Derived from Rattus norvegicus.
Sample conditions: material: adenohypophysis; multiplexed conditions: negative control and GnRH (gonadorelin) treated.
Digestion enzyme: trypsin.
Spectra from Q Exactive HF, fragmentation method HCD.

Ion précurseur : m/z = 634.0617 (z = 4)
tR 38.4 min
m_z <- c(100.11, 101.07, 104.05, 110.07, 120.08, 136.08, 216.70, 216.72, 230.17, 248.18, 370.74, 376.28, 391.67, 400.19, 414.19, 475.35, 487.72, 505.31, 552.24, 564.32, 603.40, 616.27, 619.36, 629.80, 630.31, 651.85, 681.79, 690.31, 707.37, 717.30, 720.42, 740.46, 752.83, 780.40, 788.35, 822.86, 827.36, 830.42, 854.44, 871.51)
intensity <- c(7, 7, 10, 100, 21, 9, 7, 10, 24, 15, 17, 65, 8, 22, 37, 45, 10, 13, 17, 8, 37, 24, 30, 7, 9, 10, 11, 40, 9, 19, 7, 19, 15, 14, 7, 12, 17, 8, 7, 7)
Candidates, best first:
- (+229.16)-DC(+57.02)ANHFEQMAAASMHQVK(+229.16), almost certain, 99%
PTMs: a TMT 6/10/11-plex tag on the N-terminus, carbamidomethylation on C2 and a TMT 6/10/11-plex tag on K18 | Chemical formula: C101[13C]8H171N29[15N]2O32S3 | Monoisotopic mass: 2532.2078 Da | Mass error: +3.9 ppm | Intensity explained: 76% | Bond coverage: 13 of 17 | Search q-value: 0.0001 | From protein: Sulfhydryl oxidase 1 (Qsox1, Q6IUU3) | Species: Rattus norvegicus | Precursor neutral mass: 2532.218 Da | Residues whose order the peaks leave open: D1-N4, S13-M14
Fragment annotation: {"y1+": 376.28, "y2+": 475.35, "y3+": 603.40, "y4+": 740.46, "y4++": 370.74, "y10++": 651.85, "y12++": 780.40, "b4+": 690.31, "b5++": 414.19, "b6++": 487.72, "b7++": 552.24, "b8++": 616.27, "b9++": 681.79, "b10++": 717.30, "b11++": 752.83, "b12++": 788.35, "y11-NH3++": 707.37, "b13-H2O++": 822.86, "precursor-NH3++++": 629.80, "imm(Q)": 101.07, "imm(M)": 104.05, "imm(H)": 110.07, "imm(F)": 120.08, "cleaved tag": 230.17}